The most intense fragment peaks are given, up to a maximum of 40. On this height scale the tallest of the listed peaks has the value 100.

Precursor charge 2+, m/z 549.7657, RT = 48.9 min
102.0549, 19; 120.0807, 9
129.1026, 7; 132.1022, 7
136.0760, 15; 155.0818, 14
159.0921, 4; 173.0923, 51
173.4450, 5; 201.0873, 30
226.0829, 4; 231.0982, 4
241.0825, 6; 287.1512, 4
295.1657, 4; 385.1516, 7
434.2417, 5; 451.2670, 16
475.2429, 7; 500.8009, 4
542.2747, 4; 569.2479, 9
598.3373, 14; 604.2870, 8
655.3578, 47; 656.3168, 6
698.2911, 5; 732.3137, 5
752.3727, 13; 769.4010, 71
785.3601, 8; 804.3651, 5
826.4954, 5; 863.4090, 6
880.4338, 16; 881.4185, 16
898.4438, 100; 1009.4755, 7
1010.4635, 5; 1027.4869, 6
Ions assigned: 102.0549 immonium E, 120.0807 immonium F, 132.1022 y1, 136.0760 immonium Y, 173.0923 a2, 201.0873 b2, 295.1657 y2, 434.2417 y3-17, 451.2670 y3, 475.2429 NGFR internal, 598.3373 y4, 655.3578 y5, 752.3727 y6-17, 769.4010 y6, 804.3651 b7, 880.4338 y7-18, 881.4185 y7-17, 898.4438 y7, 1009.4755 y8-18, 1010.4635 y8-17, 1027.4869 y8
Candidate peptides:
1) AEENGFRYI (confidence 0.99)
PTMs: none
Monoisotopic mass: 1097.5142 Da
Precursor error: +2.4 ppm
Intensity explained: 80%
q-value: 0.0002
Measured neutral mass: 1097.517 Da
Residues whose order the peaks leave open: none

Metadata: In terms of species, the sample is from Homo sapiens. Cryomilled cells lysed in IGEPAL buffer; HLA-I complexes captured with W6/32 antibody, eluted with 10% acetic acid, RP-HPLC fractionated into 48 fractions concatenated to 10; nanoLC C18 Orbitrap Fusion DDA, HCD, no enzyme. Note that the peptides were measured with no protease digestion. Instrument = Orbitrap Fusion.